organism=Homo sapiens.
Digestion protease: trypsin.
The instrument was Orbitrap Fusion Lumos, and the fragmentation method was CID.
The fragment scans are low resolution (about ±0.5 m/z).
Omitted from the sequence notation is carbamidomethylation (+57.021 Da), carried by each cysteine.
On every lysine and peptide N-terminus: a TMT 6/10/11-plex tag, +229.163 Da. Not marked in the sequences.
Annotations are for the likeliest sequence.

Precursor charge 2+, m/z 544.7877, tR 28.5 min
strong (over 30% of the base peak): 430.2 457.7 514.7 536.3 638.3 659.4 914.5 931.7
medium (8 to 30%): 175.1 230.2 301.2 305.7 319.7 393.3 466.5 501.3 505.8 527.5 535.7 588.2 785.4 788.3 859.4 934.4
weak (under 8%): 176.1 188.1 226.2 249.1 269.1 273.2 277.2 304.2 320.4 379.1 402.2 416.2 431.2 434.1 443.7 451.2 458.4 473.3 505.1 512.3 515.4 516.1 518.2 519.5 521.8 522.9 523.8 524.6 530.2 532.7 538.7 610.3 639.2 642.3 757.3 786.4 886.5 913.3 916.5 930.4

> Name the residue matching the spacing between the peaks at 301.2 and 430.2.
The gap equals 129.0 and corresponds to glutamate (E), which has a residue mass of 129.0.

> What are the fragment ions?
914.5: b6, 659.4: y5, 430.2: b2, 457.7: b6²⁺, 638.3: b4, 535.7: p-H2O²⁺, 319.7: b4²⁺, 175.1: y1, 501.3: b3, 785.4: b5, 788.3: y6, 393.3: b5²⁺, 301.2: b1, 588.2: y4, 402.2: a2, 886.5: a6, 451.2: y3, 434.1: y3-NH3, 273.2: a1, 639.2: b4 iso1, 304.2: y2, 642.3: y5-NH3, 473.3: a3, 431.2: b2 iso1, 786.4: b5 iso1

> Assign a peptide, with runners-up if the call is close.
AEAHFER [confident, 99%]

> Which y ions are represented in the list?
y1, y2, y3, y4, y5 and y6.